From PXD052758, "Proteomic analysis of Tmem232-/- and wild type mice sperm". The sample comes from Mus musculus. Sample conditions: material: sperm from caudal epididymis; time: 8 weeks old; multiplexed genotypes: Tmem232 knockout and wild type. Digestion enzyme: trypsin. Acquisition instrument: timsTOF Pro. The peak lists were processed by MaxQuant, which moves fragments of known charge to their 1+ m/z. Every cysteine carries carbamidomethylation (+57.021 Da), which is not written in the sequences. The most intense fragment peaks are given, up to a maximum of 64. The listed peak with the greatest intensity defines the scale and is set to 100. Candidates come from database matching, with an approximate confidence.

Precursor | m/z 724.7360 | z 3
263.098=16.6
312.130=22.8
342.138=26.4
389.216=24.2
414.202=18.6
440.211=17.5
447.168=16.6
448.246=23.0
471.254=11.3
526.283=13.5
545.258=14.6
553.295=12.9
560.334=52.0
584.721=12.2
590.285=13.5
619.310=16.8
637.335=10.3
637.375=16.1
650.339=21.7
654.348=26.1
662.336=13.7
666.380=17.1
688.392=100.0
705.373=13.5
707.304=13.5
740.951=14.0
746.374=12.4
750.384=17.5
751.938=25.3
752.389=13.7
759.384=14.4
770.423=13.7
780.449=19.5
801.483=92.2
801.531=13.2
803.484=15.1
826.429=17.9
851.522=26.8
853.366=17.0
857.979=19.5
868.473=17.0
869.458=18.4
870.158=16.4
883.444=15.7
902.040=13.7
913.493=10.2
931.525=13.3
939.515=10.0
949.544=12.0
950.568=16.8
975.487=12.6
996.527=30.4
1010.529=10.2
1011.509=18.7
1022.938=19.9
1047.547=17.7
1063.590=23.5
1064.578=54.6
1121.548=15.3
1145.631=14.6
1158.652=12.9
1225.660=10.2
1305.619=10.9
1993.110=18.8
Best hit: LTPENVLTQLDFLQSNLVK
ID confidence: high
Molecular formula: C98H162N24O31
Theoretical neutral mass: 2171.1838 Da
Mass error: +1.1 ppm
Bonds covered: 7 of 18
Protein match: Fibrous sheath-interacting protein 2 (Fsip2, A2ARZ3)
Location: 6132-6150
Taxon: Mus musculus
Observed mass: 2171.186 Da
Assigned peaks: 560.334 (y(5)), 688.392 (y(6)), 801.483 (y(7)), 1063.590 (y(9)), 654.348 (b(6)), 868.473 (b(8)), 996.527 (b(9)), 931.525 (y(8)-NH3), 1158.652 (y(10)-H2O), 857.979 (y(15)-NH3^2), 389.216 (int(FLQ)), 440.211 (int(PENV)), 553.295 (int(PENVL))